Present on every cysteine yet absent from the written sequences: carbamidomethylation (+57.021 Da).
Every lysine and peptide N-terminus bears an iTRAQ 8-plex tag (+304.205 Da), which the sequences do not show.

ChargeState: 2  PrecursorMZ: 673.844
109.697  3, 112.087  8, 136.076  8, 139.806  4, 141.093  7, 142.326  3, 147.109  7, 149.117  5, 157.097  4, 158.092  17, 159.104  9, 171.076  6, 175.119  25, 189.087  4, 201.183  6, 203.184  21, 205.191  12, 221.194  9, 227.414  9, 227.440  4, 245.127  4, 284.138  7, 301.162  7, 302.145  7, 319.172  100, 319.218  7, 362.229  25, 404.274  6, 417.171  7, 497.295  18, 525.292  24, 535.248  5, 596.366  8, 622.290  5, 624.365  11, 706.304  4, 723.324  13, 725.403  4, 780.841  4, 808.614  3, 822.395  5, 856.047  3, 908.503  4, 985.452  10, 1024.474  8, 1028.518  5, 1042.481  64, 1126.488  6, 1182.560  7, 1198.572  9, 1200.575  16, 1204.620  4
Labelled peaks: 175.119 = y1 +R, 319.172 = y3 +GS, 535.248 = y5 +TD, 723.324 = y7 +TS, 822.395 = y8 +V, 985.452 = y9 +Y, 362.229 = b1 +G, 525.292 = b2 +Y, 624.365 = b3 +V, 725.403 = b4 +T, 1028.518 = b7 +STD, 158.092 = y1-NH3, 245.127 = y2-NH3, 301.162 = y3-H2O, 302.145 = y3-NH3, 417.171 = y4-NH3, 706.304 = y7-NH3, 497.295 = a2, 596.366 = a3, 171.076 = int. TS-H2O, 189.087 = int. TS, 112.087 = imm R-NH3, 136.076 = imm Y
Candidates: {"GYVTSTDGSR": "99%"}
Formula: C49[13C]7H91N16[15N]O21 | Calculated monoisotopic mass: 1345.6781 Da | Cleavages seen: 7 of 9 | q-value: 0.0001 | Neutral mass: 1345.673 Da | Stretches of unproven order: T6-D7, G8-S9

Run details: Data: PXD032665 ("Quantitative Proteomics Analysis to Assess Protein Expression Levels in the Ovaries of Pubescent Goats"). This sample is of Capra hircus origin. Sample details: strain: Anhui white goat; material: ovary; itraq mix: prepubertal and pubertal ovaries. Proteins were digested with trypsin. Acquisition instrument: Q Exactive HF.